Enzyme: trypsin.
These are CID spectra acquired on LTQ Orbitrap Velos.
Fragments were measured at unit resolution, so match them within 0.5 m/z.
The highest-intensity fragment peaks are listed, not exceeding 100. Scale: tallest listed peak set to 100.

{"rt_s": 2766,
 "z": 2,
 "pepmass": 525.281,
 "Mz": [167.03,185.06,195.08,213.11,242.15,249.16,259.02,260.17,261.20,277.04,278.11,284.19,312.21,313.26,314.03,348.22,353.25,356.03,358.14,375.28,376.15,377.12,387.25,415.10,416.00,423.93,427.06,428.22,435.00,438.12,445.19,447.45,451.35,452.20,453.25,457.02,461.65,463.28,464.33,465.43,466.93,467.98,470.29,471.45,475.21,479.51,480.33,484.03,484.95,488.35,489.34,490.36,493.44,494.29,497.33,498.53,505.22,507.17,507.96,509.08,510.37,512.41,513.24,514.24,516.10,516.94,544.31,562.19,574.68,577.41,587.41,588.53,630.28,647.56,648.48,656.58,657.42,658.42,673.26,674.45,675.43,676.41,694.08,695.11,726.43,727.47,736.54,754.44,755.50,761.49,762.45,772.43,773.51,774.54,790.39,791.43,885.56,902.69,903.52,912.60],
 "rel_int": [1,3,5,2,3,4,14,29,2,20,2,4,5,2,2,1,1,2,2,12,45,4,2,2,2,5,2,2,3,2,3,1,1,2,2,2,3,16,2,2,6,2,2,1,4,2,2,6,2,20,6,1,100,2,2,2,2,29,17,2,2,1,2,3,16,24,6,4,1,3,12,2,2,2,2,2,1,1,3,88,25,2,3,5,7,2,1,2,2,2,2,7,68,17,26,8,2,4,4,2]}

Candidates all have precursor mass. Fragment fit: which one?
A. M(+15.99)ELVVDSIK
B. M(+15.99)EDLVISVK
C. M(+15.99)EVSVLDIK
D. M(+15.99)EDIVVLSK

C - M(+15.99)EVSVLDIK. Match counts for b and y ions: 10 for A, 8 for B, 15 for C and 8 for D.

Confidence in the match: firm, 99%
Annotated peaks: 260.17 -> y2 +IK, 375.28 -> y3 +D, 488.35 -> y4 +L, 587.41 -> y5 +V, 674.45 -> y6 +S, 773.51 -> y7 +V, 277.04 -> b2 +M(+15.99)E, 376.15 -> b3 +V, 463.28 -> b4 +S, 562.19 -> b5 +V, 790.39 -> b7 +LD, 903.52 -> b8 +I, 470.29 -> y4-H2O, 259.02 -> b2-H2O, 445.19 -> b4-H2O, 544.31 -> b5-H2O, 772.43 -> b7-H2O, 249.16 -> a2, 516.10 -> parent-H2O^2+, 377.12 -> b3 iso1, 464.33 -> b4 iso1, 489.34 -> y4 iso1, 588.53 -> y5 iso1, 774.54 -> y7 iso1, 791.43 -> b7 iso1